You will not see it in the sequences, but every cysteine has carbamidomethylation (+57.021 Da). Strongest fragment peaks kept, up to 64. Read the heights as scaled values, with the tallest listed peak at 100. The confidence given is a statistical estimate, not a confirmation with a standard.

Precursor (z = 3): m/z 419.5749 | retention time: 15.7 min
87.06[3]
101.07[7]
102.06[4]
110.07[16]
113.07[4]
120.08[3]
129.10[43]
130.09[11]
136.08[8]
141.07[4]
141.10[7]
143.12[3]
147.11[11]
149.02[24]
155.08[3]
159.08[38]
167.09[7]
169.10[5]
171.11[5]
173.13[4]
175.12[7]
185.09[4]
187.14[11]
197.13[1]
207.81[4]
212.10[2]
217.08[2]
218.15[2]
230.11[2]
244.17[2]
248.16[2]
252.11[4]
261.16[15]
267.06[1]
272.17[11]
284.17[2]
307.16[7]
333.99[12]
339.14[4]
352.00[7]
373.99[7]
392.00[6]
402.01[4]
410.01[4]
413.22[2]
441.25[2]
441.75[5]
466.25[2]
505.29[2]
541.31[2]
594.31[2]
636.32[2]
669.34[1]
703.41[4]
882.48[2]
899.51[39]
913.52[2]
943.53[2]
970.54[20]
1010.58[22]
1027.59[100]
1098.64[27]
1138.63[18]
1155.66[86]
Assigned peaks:
102.06: immonium E
129.10: y1-H2O
130.09: y1-NH3
141.07: b2-H2O
141.10: internal AP-CO
147.11: y1
159.08: b2
169.10: internal AP
212.10: b3-H2O
217.08: internal SE
218.15: y2
230.11: b3
541.31: y10-NH3^2
703.41: y6
913.52: y8-NH3
1010.58: y9-NH3
1098.64: y10
1138.63: y11-NH3
1155.66: y11
ID: TGAPARSERLAK, 99%
Chemical formula: C52H93N19O17
Monoisotopic mass: 1255.6997 Da
Mass error: +2.5 ppm

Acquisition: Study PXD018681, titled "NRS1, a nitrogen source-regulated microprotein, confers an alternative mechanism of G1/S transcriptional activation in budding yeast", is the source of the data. Sample species: Saccharomyces cerevisiae. The sample: strain: S288C (BY4741); material: cells; extract: anti-MYC immunoprecipitate. Proteins were digested with trypsin. Instrument for these spectra: Q Exactive HF.